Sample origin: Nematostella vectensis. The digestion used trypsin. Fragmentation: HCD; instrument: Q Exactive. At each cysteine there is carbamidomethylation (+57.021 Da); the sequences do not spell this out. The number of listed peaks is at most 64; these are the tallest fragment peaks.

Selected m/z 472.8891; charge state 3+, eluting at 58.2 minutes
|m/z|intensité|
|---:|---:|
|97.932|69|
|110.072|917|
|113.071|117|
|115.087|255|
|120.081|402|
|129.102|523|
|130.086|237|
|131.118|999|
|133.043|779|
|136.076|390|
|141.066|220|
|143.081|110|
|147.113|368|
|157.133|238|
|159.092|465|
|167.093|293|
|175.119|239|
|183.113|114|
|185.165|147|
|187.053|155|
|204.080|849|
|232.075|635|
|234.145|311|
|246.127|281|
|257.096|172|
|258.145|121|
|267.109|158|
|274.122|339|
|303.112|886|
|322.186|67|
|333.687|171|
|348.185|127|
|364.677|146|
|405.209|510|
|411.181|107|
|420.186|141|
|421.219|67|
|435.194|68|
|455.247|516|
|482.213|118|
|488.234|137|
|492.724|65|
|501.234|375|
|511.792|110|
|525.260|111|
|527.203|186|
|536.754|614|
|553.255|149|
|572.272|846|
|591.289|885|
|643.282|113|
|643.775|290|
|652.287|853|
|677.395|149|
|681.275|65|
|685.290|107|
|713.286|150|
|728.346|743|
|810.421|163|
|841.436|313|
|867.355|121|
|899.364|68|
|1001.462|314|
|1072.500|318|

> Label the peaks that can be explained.
110.07 imm H; 115.09 int. AA-CO; 129.10 y(1)-H2O; 130.09 y(1)-NH3; 133.04 imm C(cam); 143.08 int. AA; 147.11 y(1); 159.09 imm W; 204.08 int. CA-CO; 232.08 int. CA; 234.15 y(2); 246.13 a(2); 274.12 b(2); 303.11 int. CAA; 348.19 y(3); 364.68 y(6)^2; 405.21 y(4); 411.18 int. CLH; 421.22 y(7)^2; 435.19 y(11)^3; 492.72 y(8)-NH3^2; 501.23 y(8)^2; 536.75 y(9)^2; 572.27 y(10)^2; 591.29 y(5); 643.28 y(11)-H2O^2; 643.78 y(11)-NH3^2; 652.29 y(11)^2; 728.35 y(6); 841.44 y(7); 1001.46 y(8); 1072.50 y(9)

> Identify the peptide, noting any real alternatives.
ICAACLHWGNSK
Est. probability: 99%